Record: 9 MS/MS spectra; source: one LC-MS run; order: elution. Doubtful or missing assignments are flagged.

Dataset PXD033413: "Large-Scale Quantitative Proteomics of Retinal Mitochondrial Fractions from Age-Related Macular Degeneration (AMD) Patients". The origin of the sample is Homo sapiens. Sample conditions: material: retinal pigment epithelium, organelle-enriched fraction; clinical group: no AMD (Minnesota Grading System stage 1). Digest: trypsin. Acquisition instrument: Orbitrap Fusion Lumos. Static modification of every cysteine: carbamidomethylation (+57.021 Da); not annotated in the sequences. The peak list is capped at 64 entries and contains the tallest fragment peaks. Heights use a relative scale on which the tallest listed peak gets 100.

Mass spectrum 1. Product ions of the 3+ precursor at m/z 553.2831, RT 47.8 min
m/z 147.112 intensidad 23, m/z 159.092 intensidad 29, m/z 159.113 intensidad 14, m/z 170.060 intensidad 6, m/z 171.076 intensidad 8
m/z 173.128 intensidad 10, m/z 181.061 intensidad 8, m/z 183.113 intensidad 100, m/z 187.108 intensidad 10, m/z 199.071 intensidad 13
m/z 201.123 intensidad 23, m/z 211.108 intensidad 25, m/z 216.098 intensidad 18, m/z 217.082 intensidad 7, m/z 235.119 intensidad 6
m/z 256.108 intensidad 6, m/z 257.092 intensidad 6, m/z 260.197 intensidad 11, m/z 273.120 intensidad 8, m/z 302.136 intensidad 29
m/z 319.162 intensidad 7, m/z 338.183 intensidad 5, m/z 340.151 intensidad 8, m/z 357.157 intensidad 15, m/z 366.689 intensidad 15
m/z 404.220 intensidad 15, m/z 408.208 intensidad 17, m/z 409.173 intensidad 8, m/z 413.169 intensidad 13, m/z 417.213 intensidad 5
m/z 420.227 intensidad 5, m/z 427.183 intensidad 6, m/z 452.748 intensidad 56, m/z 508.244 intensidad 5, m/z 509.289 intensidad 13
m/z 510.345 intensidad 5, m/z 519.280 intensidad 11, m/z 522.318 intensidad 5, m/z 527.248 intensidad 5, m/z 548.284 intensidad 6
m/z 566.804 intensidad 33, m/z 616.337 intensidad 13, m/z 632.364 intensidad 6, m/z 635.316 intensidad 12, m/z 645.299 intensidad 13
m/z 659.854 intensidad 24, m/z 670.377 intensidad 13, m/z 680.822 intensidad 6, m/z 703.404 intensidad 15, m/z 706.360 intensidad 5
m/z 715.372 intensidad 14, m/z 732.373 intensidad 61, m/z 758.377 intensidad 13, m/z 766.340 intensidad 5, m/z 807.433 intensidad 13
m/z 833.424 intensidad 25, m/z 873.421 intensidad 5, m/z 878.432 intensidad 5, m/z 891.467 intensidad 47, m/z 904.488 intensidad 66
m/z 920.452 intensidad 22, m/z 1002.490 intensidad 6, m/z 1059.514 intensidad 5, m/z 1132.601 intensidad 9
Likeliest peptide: EVE[Dehydrated]SVDLPHCHLIK
Confidence in the match: moderate
Peaks accounted for:
147.112 y1 +K
260.197 y2 +I
510.345 y4 +HL
670.377 y5 +C
807.433 y6 +H
404.220 y6^2
904.488 y7 +P
452.748 y7^2
509.289 y8^2 +L
1132.601 y9 +D
566.804 y9^2
616.337 y10^2 +V
659.854 y11^2 +S
715.372 y12^2 +E[Dehydrated]
340.151 b3 +EVE[Dehydrated]
427.183 b4 +S
706.360 y12-18^2
211.108 b2-18
409.173 b4-18
508.244 b5-18
201.123 a2
302.136 SVD internal
413.169 E[Dehydrated]SVD internal
645.299 PHCHL internal
758.377 PHCHLI internal

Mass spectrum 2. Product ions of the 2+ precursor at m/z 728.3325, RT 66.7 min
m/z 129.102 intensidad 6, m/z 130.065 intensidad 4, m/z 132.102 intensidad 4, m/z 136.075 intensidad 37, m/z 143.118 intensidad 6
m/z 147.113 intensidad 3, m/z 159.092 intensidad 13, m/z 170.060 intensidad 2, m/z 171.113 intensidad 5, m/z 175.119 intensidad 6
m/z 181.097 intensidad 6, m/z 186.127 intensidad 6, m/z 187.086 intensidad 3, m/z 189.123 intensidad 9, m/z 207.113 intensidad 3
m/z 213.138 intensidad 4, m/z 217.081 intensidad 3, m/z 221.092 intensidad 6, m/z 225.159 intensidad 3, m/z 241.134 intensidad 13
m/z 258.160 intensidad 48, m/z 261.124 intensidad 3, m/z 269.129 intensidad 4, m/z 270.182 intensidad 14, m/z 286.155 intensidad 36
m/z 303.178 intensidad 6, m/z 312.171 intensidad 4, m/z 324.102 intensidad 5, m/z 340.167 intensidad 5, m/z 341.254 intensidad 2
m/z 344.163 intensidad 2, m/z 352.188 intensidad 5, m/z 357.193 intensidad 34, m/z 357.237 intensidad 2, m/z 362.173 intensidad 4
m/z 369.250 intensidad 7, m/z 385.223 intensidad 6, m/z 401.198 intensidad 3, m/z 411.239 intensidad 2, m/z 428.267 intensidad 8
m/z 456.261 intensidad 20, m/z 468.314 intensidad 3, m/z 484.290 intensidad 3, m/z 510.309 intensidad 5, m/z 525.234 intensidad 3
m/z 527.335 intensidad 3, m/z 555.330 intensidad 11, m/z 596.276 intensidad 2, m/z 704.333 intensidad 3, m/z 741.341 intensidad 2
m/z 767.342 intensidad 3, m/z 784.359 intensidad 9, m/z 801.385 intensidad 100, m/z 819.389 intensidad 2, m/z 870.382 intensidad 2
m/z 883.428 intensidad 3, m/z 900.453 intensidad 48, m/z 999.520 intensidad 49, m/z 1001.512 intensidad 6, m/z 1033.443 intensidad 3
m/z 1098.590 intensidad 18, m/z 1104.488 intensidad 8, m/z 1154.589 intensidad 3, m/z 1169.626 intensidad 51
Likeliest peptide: YCGKPYTYAYGL
Confidence in the match: moderate
Peaks accounted for:
132.102 y1 +L
189.123 y2 +G
352.188 y3 +Y
324.102 b2 +YC
870.382 b7
1033.443 b8 +Y
1104.488 b9 +A
171.113 y2-18
136.075 immonium Y

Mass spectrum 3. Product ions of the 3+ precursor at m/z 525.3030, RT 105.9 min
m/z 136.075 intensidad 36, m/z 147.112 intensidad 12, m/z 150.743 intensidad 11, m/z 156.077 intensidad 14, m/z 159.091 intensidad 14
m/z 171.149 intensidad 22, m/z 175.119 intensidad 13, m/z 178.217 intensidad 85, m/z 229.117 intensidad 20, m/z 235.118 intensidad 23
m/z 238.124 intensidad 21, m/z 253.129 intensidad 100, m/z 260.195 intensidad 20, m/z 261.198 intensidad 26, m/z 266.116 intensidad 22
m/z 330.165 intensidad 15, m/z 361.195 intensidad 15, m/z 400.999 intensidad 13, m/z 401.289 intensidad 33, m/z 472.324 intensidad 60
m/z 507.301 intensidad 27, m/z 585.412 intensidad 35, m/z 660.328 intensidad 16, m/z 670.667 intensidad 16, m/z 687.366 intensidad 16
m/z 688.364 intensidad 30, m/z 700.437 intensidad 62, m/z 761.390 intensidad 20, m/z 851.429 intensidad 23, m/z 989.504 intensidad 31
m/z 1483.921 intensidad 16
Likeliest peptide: AKVE[Methyl]AM[Oxidation]TLDLALLR
Confidence in the match: moderate
Next best: AK[Methyl]VEAM[Oxidation]TLDLALLR (very weak)
Localization is not certain.
Protein: WW domain-containing oxidoreductase (WWOX, Q9NZC7)
Peaks accounted for for the leading candidate:
175.119 y1 +R
401.289 y3 +LL
472.324 y4 +A
585.412 y5 +L
700.437 y6 +D
761.390 b7
989.504 b9 +LD
330.165 TLD internal

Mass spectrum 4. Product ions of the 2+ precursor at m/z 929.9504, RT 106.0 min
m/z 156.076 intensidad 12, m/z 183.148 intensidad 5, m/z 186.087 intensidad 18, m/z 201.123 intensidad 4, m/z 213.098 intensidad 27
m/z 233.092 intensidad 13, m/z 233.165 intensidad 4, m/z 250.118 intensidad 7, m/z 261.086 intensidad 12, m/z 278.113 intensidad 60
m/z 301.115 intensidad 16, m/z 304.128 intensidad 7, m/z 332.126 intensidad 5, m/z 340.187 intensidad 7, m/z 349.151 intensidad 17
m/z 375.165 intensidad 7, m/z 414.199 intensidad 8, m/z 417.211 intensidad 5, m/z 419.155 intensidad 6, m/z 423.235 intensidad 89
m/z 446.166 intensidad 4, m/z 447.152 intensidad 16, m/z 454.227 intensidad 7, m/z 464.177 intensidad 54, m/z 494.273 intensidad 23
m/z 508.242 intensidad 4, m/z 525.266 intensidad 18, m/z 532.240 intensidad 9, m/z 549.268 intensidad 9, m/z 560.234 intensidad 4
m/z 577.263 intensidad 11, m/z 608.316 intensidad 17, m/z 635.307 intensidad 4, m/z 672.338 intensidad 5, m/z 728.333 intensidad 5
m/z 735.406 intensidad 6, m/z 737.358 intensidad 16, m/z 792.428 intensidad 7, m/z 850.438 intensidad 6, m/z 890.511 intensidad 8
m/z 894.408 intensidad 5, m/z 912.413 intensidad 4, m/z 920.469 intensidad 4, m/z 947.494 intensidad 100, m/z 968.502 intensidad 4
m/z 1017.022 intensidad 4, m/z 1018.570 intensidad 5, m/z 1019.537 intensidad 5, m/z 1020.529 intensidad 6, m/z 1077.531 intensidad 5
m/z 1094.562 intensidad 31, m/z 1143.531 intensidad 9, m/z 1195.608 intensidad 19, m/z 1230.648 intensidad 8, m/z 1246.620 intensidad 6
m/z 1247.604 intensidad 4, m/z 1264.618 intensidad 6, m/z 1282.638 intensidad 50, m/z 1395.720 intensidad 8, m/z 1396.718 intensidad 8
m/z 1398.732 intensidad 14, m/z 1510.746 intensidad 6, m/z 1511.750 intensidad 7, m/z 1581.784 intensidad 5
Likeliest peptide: YNADISTFPLENAPIGH
Confidence in the match: very strong
Mods: none; Chemical formula: C84H123N21O27; Calculated monoisotopic mass: 1857.8897 Da; Mass error: -1.9 ppm; Matched intensity: 81%; Bonds covered: 14 of 16; Protein: 5,6-dihydroxyindole-2-carboxylic acid oxidase (TYRP1, P17643); Specificity: one end was not made by the enzyme
Peaks accounted for:
156.076 y1 +H
213.098 y2 +G
423.235 y4 +PI
494.273 y5 +A
608.316 y6 +N
737.358 y7 +E
850.438 y8 +L
947.494 y9 +P
1094.562 y10 +F
1195.608 y11 +T
1282.638 y12 +S
1395.720 y13 +I
1510.746 y14 +D
1581.784 y15 +A
278.113 b2 +YN
349.151 b3 +A
464.177 b4 +D
577.263 b5 +I
912.413 b8 +STF
417.211 y8-17^2
1077.531 y10-17
261.086 b2-17
332.126 b3-17
446.166 b4-18
447.152 b4-17
560.234 b5-17
894.408 b8-18
250.118 a2
549.268 a5
186.087 NA internal
201.123 IS internal
301.115 NAD internal
340.187 PLE internal
414.199 NADI internal
454.227 PLEN internal
525.266 PLENA internal
1396.718 y13 iso1
1511.750 y14 iso1

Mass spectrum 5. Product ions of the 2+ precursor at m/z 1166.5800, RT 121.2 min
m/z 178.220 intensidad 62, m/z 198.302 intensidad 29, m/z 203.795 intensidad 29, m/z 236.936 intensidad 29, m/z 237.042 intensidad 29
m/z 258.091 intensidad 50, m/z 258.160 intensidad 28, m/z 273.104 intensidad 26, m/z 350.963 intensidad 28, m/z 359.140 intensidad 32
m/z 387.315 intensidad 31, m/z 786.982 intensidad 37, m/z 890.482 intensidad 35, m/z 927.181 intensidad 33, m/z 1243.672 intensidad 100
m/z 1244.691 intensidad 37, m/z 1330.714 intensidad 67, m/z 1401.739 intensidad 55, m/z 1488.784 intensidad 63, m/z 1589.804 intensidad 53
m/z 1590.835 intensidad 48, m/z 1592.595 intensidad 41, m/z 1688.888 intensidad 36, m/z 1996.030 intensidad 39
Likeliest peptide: GEVPCTVTSASPLE[Methyl]EATLSELK
Confidence in the match: very weak
Peaks accounted for:
890.482 y8
1243.672 y11 +PLE[Methyl]
1330.714 y12 +S
1401.739 y13 +A
1488.784 y14 +S
1589.804 y15 +T
1688.888 y16 +V
258.091 PC internal

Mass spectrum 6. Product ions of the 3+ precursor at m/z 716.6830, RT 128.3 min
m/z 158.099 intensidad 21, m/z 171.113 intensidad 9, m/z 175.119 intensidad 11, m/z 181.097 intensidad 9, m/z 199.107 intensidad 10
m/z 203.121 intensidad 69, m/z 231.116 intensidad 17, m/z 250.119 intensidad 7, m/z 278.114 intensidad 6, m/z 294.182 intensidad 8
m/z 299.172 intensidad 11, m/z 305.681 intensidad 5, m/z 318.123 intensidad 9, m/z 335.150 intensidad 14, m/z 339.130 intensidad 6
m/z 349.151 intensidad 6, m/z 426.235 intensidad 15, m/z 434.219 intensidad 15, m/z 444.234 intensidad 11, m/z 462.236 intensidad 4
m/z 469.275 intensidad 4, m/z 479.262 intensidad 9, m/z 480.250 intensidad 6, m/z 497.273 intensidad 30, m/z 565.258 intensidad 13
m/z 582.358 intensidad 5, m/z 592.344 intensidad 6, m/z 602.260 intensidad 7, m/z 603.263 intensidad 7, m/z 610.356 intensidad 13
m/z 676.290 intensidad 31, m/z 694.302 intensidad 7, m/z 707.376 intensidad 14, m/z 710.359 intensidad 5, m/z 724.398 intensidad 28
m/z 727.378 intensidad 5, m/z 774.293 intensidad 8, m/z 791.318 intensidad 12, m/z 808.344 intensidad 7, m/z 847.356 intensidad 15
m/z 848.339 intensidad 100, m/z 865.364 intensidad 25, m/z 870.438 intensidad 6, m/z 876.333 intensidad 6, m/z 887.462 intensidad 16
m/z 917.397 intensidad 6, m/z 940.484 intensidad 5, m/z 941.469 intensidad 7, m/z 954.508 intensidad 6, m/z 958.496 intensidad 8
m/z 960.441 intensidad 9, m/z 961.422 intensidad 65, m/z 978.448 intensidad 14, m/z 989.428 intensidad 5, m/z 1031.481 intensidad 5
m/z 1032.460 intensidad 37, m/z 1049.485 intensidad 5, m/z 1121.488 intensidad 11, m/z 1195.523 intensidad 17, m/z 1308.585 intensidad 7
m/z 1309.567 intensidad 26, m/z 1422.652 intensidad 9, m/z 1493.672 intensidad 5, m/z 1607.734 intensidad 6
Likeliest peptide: no reliable match

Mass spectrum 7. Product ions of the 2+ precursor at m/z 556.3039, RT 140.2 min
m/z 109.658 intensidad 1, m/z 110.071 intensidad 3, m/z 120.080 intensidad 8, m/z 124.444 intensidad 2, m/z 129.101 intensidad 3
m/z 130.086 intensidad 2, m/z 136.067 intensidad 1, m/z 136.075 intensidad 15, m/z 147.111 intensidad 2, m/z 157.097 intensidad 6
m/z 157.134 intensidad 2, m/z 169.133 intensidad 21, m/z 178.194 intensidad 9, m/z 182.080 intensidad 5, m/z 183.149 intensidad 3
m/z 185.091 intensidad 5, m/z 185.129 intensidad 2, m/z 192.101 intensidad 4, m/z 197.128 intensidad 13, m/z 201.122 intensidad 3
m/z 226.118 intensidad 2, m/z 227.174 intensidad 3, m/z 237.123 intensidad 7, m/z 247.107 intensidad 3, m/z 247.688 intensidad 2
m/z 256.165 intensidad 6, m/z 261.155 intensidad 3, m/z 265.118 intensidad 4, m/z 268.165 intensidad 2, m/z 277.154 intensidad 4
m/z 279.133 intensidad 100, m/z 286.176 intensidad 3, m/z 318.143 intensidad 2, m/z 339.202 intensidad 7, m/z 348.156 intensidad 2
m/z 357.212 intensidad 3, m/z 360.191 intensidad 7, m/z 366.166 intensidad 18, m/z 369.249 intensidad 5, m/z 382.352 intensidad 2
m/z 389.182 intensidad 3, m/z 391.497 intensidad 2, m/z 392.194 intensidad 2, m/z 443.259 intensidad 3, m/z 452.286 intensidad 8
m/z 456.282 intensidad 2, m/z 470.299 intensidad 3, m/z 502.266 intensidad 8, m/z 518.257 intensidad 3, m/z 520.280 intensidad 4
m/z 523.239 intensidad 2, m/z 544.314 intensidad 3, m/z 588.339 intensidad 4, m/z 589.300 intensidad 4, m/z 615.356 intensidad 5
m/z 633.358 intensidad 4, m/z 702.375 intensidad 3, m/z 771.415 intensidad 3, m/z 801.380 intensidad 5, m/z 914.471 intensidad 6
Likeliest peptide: YTIAALLSPY
Confidence in the match: very strong
Mods: none; Chemical formula: C54H82N10O15; Calculated monoisotopic mass: 1110.5961 Da; Mass error: -2.6 ppm; Matched intensity: 59%; Bonds covered: 6 of 9; Specificity: one end was not made by the enzyme
Peaks accounted for:
182.080 y1 +Y
279.133 y2 +P
366.166 y3 +S
265.118 b2 +YT
520.280 b5 +IAA
633.358 b6 +L
348.156 y3-18
247.107 b2-18
360.191 b3-18
502.266 b5-18
615.356 b6-18
237.123 a2
157.097 SP-28 internal
157.134 IA-28 internal
185.091 SP internal
185.129 IA internal
201.122 LS internal
227.174 LL internal
256.165 IAA internal
268.165 TIA-18 internal
286.176 TIA internal
357.212 TIAA internal
369.249 IAAL internal
136.075 immonium Y

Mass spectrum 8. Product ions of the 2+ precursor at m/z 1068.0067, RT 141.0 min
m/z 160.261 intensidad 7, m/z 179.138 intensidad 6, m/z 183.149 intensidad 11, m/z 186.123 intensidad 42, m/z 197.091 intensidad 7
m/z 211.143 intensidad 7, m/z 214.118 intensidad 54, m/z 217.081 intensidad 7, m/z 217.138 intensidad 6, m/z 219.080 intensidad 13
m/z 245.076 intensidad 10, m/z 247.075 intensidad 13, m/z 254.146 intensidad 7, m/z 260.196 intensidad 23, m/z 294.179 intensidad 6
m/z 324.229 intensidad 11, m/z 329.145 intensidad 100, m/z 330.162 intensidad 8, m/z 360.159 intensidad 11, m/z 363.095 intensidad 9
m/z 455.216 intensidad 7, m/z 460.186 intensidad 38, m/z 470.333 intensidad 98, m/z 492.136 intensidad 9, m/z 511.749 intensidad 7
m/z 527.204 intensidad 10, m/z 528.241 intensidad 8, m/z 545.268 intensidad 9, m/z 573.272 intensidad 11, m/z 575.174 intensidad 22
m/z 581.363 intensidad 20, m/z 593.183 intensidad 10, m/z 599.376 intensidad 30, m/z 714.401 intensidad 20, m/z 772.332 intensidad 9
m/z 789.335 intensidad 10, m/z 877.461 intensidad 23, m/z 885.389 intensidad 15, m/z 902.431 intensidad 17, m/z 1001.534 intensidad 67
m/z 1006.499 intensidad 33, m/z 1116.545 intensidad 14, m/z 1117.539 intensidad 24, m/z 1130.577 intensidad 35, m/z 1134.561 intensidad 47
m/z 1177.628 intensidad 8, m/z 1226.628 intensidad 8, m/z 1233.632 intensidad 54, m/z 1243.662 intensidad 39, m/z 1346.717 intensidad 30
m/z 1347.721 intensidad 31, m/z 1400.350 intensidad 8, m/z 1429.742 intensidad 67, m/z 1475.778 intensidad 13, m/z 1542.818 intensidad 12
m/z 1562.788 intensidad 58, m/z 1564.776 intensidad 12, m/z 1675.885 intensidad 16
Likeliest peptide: CSDETIWLEPEVLFSGPR
Confidence in the match: strong
Mods: only the fixed ones; Chemical formula: C95H143N23O31S; Calculated monoisotopic mass: 2134.0041 Da; Mass error: -2.5 ppm; Matched intensity: 21%; Bonds covered: 7 of 17; Protein: Retinoid isomerohydrolase (RPE65, Q16518); Specificity: one end was not made by the enzyme
Peaks accounted for:
1001.534 y9
1130.577 y10 +E
1243.662 y11 +L
1429.742 y12 +W
1542.818 y13 +I
363.095 b3 +CSD
492.136 b4 +E
593.183 b5 +T
1226.628 y11-17
575.174 b5-18

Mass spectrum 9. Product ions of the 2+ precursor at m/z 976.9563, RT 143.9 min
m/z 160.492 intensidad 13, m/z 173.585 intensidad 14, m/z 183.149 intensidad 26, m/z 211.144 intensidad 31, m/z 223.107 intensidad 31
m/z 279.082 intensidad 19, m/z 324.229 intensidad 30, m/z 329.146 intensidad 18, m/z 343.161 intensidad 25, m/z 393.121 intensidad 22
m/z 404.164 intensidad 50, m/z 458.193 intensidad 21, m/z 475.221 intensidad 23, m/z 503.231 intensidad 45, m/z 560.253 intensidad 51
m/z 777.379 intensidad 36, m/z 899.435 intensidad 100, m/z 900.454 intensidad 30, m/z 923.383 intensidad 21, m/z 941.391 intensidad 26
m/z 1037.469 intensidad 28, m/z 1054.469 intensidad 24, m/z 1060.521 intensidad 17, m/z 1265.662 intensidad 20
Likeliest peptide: YNPGSYSTAIPLLCSYF
Confidence in the match: weak
Peaks accounted for:
329.146 y2 +YF
899.435 y7
941.391 b9
1054.469 b10 +I
923.383 b9-18
1037.469 b10-17
324.229 IPL internal